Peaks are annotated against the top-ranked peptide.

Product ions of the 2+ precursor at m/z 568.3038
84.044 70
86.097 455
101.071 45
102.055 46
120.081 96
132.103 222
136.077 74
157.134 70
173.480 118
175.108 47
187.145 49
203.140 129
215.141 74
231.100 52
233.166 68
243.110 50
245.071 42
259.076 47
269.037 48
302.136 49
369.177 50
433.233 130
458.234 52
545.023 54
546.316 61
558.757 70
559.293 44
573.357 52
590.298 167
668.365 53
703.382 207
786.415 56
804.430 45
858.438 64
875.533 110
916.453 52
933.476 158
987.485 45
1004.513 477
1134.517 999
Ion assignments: imm. E-H2O (84.044), imm. L/I (86.097), imm. Q (101.071), imm. E (102.055), y1 (132.103), imm. Y (136.077), a2 (157.134), internal LT-CO (187.145), y2 (203.140), internal LT (215.141), internal TE (231.100), internal QN (243.110), internal TEA (302.136), y4 (433.233), y5 (546.316), b5 (590.298), b6 (703.382), b7-H2O (786.415), b7 (804.430), b8-NH3 (916.453), b8 (933.476), b9-NH3 (987.485), b9 (1004.513)
Peptide: ALQNYLTEAL (high)
Mods: none; Molecular formula: C51H82N12O17; Calculated monoisotopic mass: 1134.5921 Da; Mass error: +0.8 ppm; Matched intensity: 58%; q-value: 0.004; Neutral mass: 1134.593 Da; Order not shown by the fragments: A1-Y5

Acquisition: This one is from Homo sapiens. Recorded for this sample: run type: fraction series; strain: SK-N-MC expressing HLA-A*02:01; material: cells; health: Ewing sarcoma; treatment: untreated; extract: HLA class I peptides (bb7.2 immunoprecipitation); fraction: 10. These are peptides measured without any protease digest. Data acquired on Orbitrap Fusion.